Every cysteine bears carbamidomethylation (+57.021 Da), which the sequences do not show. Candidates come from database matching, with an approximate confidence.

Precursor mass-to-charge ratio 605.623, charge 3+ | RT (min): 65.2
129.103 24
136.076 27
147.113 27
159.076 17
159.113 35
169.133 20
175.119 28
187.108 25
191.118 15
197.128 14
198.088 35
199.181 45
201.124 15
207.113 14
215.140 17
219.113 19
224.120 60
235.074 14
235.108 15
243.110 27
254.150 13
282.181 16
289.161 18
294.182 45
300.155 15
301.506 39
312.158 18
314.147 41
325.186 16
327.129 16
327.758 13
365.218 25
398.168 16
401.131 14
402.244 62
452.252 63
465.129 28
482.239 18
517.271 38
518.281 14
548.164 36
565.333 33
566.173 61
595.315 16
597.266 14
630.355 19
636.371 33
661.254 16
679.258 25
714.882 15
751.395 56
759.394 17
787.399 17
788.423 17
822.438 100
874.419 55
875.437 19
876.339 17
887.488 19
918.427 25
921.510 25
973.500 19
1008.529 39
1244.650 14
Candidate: M[Oxidation]SDDTLQSVADAISAFK, probability 0.99
PTMs: oxidation on M1 | Calculated monoisotopic mass: 1813.8404 Da | Bonds covered: 14 of 16 | Neutral mass: 1813.847 Da
Ions assigned:
129.103,y1-H2O+
147.113,y1+
235.074,b2+
294.182,y2+
300.155,DAI internal
365.218,y3+
401.131,b4-CH4SO+
452.252,y4+
465.129,b4+
548.164,b5-H2O+
565.333,y5+
566.173,b5+
636.371,y6+
661.254,b6-H2O+
679.258,b6+
751.395,y7+
822.438,y8+
876.339,b8-H2O+
921.510,y9+
1008.529,y10+

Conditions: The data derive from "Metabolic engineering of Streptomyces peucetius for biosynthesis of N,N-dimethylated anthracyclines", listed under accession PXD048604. Taxon: Streptomyces peucetius subsp. caesius. Proteins were digested with trypsin. Run on Q Exactive HF, fragmented with HCD.